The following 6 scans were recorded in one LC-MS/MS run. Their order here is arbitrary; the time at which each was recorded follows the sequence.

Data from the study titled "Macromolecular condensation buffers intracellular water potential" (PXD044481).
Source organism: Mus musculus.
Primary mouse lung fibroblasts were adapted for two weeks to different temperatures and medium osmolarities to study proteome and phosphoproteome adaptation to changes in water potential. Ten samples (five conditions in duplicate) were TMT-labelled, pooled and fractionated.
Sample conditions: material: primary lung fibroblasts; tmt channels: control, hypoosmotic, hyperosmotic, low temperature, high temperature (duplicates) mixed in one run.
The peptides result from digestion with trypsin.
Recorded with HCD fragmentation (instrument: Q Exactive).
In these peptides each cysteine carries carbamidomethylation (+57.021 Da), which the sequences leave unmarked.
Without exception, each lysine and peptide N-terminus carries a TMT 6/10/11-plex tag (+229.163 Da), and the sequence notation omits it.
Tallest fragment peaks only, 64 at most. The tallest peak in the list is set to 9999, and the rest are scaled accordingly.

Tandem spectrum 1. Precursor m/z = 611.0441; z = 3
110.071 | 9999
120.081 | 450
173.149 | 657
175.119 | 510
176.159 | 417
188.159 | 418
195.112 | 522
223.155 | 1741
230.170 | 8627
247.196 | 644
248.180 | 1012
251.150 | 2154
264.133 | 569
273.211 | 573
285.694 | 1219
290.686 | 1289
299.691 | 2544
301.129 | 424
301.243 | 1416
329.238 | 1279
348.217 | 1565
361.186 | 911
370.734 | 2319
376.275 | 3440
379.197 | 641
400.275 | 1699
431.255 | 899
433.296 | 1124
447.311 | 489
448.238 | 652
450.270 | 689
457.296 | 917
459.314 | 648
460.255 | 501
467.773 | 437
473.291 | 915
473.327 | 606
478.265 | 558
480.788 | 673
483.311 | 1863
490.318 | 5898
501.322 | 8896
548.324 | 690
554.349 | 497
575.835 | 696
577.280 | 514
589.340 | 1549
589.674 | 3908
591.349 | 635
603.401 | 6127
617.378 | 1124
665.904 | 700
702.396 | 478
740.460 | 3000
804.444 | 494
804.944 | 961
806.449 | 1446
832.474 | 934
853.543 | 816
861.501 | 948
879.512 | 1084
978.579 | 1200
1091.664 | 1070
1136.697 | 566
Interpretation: VATPPPSVLHLNK (very strong, 99%)
Assigned peaks:
110.071 | 9999 (imm(H))
120.081 | 450 (?)
173.149 | 657 (?)
175.119 | 510 (?)
176.159 | 417 (?)
188.159 | 418 (?)
195.112 | 522 (internal PP)
223.155 | 1741 (internal LH-CO)
230.170 | 8627 (intact tag)
247.196 | 644 (?)
248.180 | 1012 (?)
251.150 | 2154 (internal LH)
264.133 | 569 (?)
273.211 | 573 (?)
285.694 | 1219 (?)
290.686 | 1289 (?)
299.691 | 2544 (?)
301.129 | 424 (?)
301.243 | 1416 (a1)
329.238 | 1279 (b1)
348.217 | 1565 (?)
361.186 | 911 (?)
370.734 | 2319 (y4^2+)
376.275 | 3440 (y1)
379.197 | 641 (internal PPPS)
400.275 | 1699 (b2)
431.255 | 899 (?)
433.296 | 1124 (?)
447.311 | 489 (?)
448.238 | 652 (?)
450.270 | 689 (?)
457.296 | 917 (?)
459.314 | 648 (?)
460.255 | 501 (?)
467.773 | 437 (?)
473.291 | 915 (y2-NH3)
473.327 | 606 (a3)
478.265 | 558 (internal PPPSV)
480.788 | 673 (?)
483.311 | 1863 (b3-H2O)
490.318 | 5898 (y2)
501.322 | 8896 (b3)
548.324 | 690 (?)
554.349 | 497 (?)
575.835 | 696 (?)
577.280 | 514 (?)
589.340 | 1549 (?)
589.674 | 3908 (?)
591.349 | 635 (internal PPPSVL)
603.401 | 6127 (y3)
617.378 | 1124 (y9^2+)
665.904 | 700 (y10^2+)
702.396 | 478 (?)
740.460 | 3000 (y4)
804.444 | 494 (?)
804.944 | 961 (?)
806.449 | 1446 (?)
832.474 | 934 (?)
853.543 | 816 (y5)
861.501 | 948 (b7-H2O)
879.512 | 1084 (b7)
978.579 | 1200 (b8)
1091.664 | 1070 (b9)
1136.697 | 566 (y8)
Eluted at 103.0 min

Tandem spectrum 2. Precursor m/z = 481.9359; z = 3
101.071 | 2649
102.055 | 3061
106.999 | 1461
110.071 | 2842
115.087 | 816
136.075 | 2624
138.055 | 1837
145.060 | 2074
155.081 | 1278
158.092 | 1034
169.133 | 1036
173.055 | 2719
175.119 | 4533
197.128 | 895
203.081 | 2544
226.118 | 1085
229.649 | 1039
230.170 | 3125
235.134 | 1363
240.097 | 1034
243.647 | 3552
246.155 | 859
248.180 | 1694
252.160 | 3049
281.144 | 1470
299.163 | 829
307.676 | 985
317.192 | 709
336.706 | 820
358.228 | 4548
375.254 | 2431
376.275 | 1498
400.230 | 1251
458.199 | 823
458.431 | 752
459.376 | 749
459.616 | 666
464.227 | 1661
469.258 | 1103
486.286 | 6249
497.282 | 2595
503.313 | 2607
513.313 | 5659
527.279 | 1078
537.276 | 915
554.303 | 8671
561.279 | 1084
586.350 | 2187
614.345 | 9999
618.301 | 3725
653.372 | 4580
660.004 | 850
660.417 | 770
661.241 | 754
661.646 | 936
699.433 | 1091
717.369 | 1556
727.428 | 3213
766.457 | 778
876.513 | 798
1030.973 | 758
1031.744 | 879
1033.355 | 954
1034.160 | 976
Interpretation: QQQLVGPAM(ox)AR (very strong, 99%)
Assigned peaks:
101.071 | 2649 (imm(Q))
102.055 | 3061 (?)
106.999 | 1461 (?)
110.071 | 2842 (?)
115.087 | 816 (?)
136.075 | 2624 (?)
138.055 | 1837 (?)
145.060 | 2074 (?)
155.081 | 1278 (?)
158.092 | 1034 (y1-NH3)
169.133 | 1036 (?)
173.055 | 2719 (?)
175.119 | 4533 (y1)
197.128 | 895 (?)
203.081 | 2544 (?)
226.118 | 1085 (internal GPA)
229.649 | 1039 (?)
230.170 | 3125 (intact tag)
235.134 | 1363 (?)
240.097 | 1034 (?)
243.647 | 3552 (?)
246.155 | 859 (y2)
248.180 | 1694 (?)
252.160 | 3049 (?)
281.144 | 1470 (y5^2+)
299.163 | 829 (?)
307.676 | 985 (?)
317.192 | 709 (?)
336.706 | 820 (?)
358.228 | 4548 (b1)
375.254 | 2431 (?)
376.275 | 1498 (?)
400.230 | 1251 (y4-CH4SO)
458.199 | 823 (?)
458.431 | 752 (?)
459.376 | 749 (?)
459.616 | 666 (?)
464.227 | 1661 (y4)
469.258 | 1103 (b2-NH3)
486.286 | 6249 (b2)
497.282 | 2595 (y5-CH4SO)
503.313 | 2607 (?)
513.313 | 5659 (?)
527.279 | 1078 (?)
537.276 | 915 (?)
554.303 | 8671 (y6-CH4SO)
561.279 | 1084 (y5)
586.350 | 2187 (a3)
614.345 | 9999 (b3)
618.301 | 3725 (y6)
653.372 | 4580 (y7-CH4SO)
660.004 | 850 (?)
660.417 | 770 (?)
661.241 | 754 (?)
661.646 | 936 (?)
699.433 | 1091 (a4)
717.369 | 1556 (y7)
727.428 | 3213 (b4)
766.457 | 778 (y8-CH4SO)
876.513 | 798 (?)
1030.973 | 758 (?)
1031.744 | 879 (?)
1033.355 | 954 (?)
1034.160 | 976 (?)
Eluted at 53.0 min

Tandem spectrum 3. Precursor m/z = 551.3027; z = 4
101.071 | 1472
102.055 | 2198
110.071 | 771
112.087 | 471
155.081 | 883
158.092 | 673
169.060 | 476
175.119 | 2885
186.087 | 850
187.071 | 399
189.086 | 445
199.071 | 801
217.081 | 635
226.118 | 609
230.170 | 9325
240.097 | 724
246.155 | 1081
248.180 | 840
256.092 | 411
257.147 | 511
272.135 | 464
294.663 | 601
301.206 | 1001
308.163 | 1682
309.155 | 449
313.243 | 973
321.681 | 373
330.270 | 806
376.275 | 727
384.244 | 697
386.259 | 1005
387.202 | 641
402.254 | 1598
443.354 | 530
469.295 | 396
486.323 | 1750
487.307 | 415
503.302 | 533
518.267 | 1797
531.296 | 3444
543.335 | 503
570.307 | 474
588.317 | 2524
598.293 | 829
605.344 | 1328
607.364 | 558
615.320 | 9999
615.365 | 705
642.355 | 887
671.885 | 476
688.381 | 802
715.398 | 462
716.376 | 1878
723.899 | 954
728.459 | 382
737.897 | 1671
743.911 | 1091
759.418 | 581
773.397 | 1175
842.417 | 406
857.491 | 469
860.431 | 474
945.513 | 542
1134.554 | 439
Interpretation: ATEGQGSEQKIPGATNR (very strong, 99%)
Assigned peaks:
101.071 | 1472 (imm(Q))
102.055 | 2198 (imm(E))
110.071 | 771 (?)
112.087 | 471 (imm(R-NH3))
155.081 | 883 (internal PG)
158.092 | 673 (y1-NH3)
169.060 | 476 (internal EG-H2O)
175.119 | 2885 (y1)
186.087 | 850 (internal GQ)
187.071 | 399 (internal EG)
189.086 | 445 (internal SE-CO)
199.071 | 801 (internal SE-H2O)
217.081 | 635 (internal SE)
226.118 | 609 (internal PGA)
230.170 | 9325 (intact tag)
240.097 | 724 (?)
246.155 | 1081 (?)
248.180 | 840 (?)
256.092 | 411 (?)
257.147 | 511 (?)
272.135 | 464 (y2-NH3)
294.663 | 601 (?)
301.206 | 1001 (b1)
308.163 | 1682 (y6^2+)
309.155 | 449 (?)
313.243 | 973 (?)
321.681 | 373 (?)
330.270 | 806 (?)
376.275 | 727 (?)
384.244 | 697 (b2-H2O)
386.259 | 1005 (?)
387.202 | 641 (?)
402.254 | 1598 (b2)
443.354 | 530 (?)
469.295 | 396 (?)
486.323 | 1750 (internal QK)
487.307 | 415 (?)
503.302 | 533 (a3)
518.267 | 1797 (y5)
531.296 | 3444 (b3)
543.335 | 503 (y8^2+)
570.307 | 474 (b4-H2O)
588.317 | 2524 (b4)
598.293 | 829 (y6-NH3)
605.344 | 1328 (?)
607.364 | 558 (y9^2+)
615.320 | 9999 (y6)
615.365 | 705 (internal EQK)
642.355 | 887 (?)
671.885 | 476 (y10^2+)
688.381 | 802 (a5)
715.398 | 462 (y11^2+)
716.376 | 1878 (b5)
723.899 | 954 (?)
728.459 | 382 (?)
737.897 | 1671 (b10^2+)
743.911 | 1091 (y12^2+)
759.418 | 581 (?)
773.397 | 1175 (b6)
842.417 | 406 (b7-H2O)
857.491 | 469 (?)
860.431 | 474 (b7)
945.513 | 542 (?)
1134.554 | 439 (?)
Eluted at 53.9 min

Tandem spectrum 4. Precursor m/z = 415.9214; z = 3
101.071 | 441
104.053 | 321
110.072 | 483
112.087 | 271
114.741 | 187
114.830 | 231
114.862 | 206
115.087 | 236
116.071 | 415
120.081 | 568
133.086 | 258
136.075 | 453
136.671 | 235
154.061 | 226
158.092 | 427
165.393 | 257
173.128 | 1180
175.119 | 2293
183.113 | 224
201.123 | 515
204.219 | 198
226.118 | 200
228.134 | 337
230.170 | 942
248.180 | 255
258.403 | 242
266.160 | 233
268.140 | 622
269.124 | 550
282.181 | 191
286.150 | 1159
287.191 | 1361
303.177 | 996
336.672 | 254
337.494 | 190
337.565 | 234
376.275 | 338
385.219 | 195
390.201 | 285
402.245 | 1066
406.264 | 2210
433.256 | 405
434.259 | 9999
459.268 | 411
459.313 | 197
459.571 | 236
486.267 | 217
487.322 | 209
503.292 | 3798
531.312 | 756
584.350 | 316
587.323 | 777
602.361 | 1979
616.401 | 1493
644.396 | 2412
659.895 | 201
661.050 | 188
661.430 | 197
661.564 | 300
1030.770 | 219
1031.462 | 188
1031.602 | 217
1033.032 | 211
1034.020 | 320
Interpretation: GFPLVTVQR (very strong, 99%)
Assigned peaks:
101.071 | 441 (imm(Q))
104.053 | 321 (?)
110.072 | 483 (?)
112.087 | 271 (imm(R-NH3))
114.741 | 187 (?)
114.830 | 231 (?)
114.862 | 206 (?)
115.087 | 236 (?)
116.071 | 415 (?)
120.081 | 568 (imm(F))
133.086 | 258 (?)
136.075 | 453 (?)
136.671 | 235 (?)
154.061 | 226 (?)
158.092 | 427 (y1-NH3)
165.393 | 257 (?)
173.128 | 1180 (internal VT-CO)
175.119 | 2293 (y1)
183.113 | 224 (internal VT-H2O)
201.123 | 515 (internal VT)
204.219 | 198 (?)
226.118 | 200 (?)
228.134 | 337 (internal VQ)
230.170 | 942 (intact tag)
248.180 | 255 (?)
258.403 | 242 (?)
266.160 | 233 (?)
268.140 | 622 (?)
269.124 | 550 (?)
282.181 | 191 (?)
286.150 | 1159 (y2-NH3)
287.191 | 1361 (b1)
303.177 | 996 (y2)
336.672 | 254 (?)
337.494 | 190 (?)
337.565 | 234 (?)
376.275 | 338 (?)
385.219 | 195 (y3-NH3)
390.201 | 285 (?)
402.245 | 1066 (y3)
406.264 | 2210 (a2)
433.256 | 405 (?)
434.259 | 9999 (b2)
459.268 | 411 (?)
459.313 | 197 (?)
459.571 | 236 (?)
486.267 | 217 (y4-NH3)
487.322 | 209 (?)
503.292 | 3798 (y4)
531.312 | 756 (b3)
584.350 | 316 (y5-H2O)
587.323 | 777 (?)
602.361 | 1979 (y5)
616.401 | 1493 (a4)
644.396 | 2412 (b4)
659.895 | 201 (?)
661.050 | 188 (?)
661.430 | 197 (?)
661.564 | 300 (?)
1030.770 | 219 (?)
1031.462 | 188 (?)
1031.602 | 217 (?)
1033.032 | 211 (?)
1034.020 | 320 (?)
Eluted at 106.7 min

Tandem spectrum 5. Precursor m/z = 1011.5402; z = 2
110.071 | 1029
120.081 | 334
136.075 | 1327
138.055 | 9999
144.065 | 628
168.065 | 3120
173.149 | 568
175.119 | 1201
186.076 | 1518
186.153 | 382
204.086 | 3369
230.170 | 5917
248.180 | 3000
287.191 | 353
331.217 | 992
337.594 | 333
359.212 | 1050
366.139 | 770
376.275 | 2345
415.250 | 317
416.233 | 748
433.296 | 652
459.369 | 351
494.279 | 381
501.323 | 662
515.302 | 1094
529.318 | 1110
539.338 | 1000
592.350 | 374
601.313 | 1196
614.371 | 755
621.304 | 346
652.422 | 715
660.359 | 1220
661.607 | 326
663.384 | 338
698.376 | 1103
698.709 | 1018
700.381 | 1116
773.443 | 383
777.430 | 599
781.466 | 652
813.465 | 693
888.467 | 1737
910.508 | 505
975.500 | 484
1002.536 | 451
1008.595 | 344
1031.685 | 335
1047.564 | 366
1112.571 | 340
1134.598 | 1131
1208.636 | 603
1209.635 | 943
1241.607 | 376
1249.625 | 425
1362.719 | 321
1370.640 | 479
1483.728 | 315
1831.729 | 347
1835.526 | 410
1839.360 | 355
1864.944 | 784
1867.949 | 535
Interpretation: EGLMLDSHEELYK (strong, 90%)
Assigned peaks:
110.071 | 1029 (imm(H))
120.081 | 334 (?)
136.075 | 1327 (imm(Y))
138.055 | 9999 (?)
144.065 | 628 (?)
168.065 | 3120 (?)
173.149 | 568 (?)
175.119 | 1201 (?)
186.076 | 1518 (?)
186.153 | 382 (?)
204.086 | 3369 (?)
230.170 | 5917 (intact tag)
248.180 | 3000 (?)
287.191 | 353 (?)
331.217 | 992 (a1)
337.594 | 333 (?)
359.212 | 1050 (b1)
366.139 | 770 (?)
376.275 | 2345 (y1)
415.250 | 317 (?)
416.233 | 748 (b2)
433.296 | 652 (?)
459.369 | 351 (?)
494.279 | 381 (?)
501.323 | 662 (a3)
515.302 | 1094 (?)
529.318 | 1110 (b3)
539.338 | 1000 (y2)
592.350 | 374 (?)
601.313 | 1196 (?)
614.371 | 755 (?)
621.304 | 346 (b9^2+)
652.422 | 715 (y3)
660.359 | 1220 (b4)
661.607 | 326 (?)
663.384 | 338 (?)
698.376 | 1103 (?)
698.709 | 1018 (?)
700.381 | 1116 (?)
773.443 | 383 (b5)
777.430 | 599 (?)
781.466 | 652 (y4)
813.465 | 693 (?)
888.467 | 1737 (b6)
910.508 | 505 (y5)
975.500 | 484 (b7)
1002.536 | 451 (precursor-H2O^2+)
1008.595 | 344 (?)
1031.685 | 335 (?)
1047.564 | 366 (y6)
1112.571 | 340 (?)
1134.598 | 1131 (y7)
1208.636 | 603 (?)
1209.635 | 943 (?)
1241.607 | 376 (b9)
1249.625 | 425 (y8)
1362.719 | 321 (y9)
1370.640 | 479 (b10)
1483.728 | 315 (b11)
1831.729 | 347 (?)
1835.526 | 410 (?)
1839.360 | 355 (?)
1864.944 | 784 (?)
1867.949 | 535 (?)
Eluted at 107.2 min

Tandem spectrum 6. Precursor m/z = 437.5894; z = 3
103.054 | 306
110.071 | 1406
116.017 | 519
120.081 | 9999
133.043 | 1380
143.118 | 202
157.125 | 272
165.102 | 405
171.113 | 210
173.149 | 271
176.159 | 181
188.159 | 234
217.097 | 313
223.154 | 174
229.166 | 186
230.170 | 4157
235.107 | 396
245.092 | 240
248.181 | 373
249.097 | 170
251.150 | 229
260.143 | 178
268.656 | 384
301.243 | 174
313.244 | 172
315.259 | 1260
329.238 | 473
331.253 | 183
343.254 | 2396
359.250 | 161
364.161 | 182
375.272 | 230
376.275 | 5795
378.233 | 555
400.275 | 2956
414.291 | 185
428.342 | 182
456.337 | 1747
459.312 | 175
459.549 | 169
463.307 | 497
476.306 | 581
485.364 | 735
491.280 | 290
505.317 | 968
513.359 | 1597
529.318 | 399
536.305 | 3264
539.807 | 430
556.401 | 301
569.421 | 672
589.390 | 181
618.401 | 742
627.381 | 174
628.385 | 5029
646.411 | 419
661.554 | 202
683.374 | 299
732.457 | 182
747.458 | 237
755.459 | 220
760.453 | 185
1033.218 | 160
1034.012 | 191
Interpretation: IGLDFCK (very strong, 99%)
Assigned peaks:
103.054 | 306 (?)
110.071 | 1406 (?)
116.017 | 519 (?)
120.081 | 9999 (imm(F))
133.043 | 1380 (imm(C(cam)))
143.118 | 202 (internal GL-CO)
157.125 | 272 (?)
165.102 | 405 (?)
171.113 | 210 (internal GL)
173.149 | 271 (?)
176.159 | 181 (?)
188.159 | 234 (?)
217.097 | 313 (?)
223.154 | 174 (?)
229.166 | 186 (?)
230.170 | 4157 (intact tag)
235.107 | 396 (?)
245.092 | 240 (?)
248.181 | 373 (?)
249.097 | 170 (?)
251.150 | 229 (?)
260.143 | 178 (y2-NH3^2+)
268.656 | 384 (y2^2+)
301.243 | 174 (?)
313.244 | 172 (?)
315.259 | 1260 (a1)
329.238 | 473 (?)
331.253 | 183 (?)
343.254 | 2396 (b1)
359.250 | 161 (y1-NH3)
364.161 | 182 (?)
375.272 | 230 (?)
376.275 | 5795 (y1)
378.233 | 555 (?)
400.275 | 2956 (b2)
414.291 | 185 (?)
428.342 | 182 (?)
456.337 | 1747 (?)
459.312 | 175 (?)
459.549 | 169 (?)
463.307 | 497 (?)
476.306 | 581 (?)
485.364 | 735 (a3)
491.280 | 290 (?)
505.317 | 968 (?)
513.359 | 1597 (b3)
529.318 | 399 (?)
536.305 | 3264 (y2)
539.807 | 430 (?)
556.401 | 301 (?)
569.421 | 672 (?)
589.390 | 181 (?)
618.401 | 742 (?)
627.381 | 174 (?)
628.385 | 5029 (b4)
646.411 | 419 (?)
661.554 | 202 (?)
683.374 | 299 (y3)
732.457 | 182 (?)
747.458 | 237 (?)
755.459 | 220 (?)
760.453 | 185 (?)
1033.218 | 160 (?)
1034.012 | 191 (?)
Eluted at 116.5 min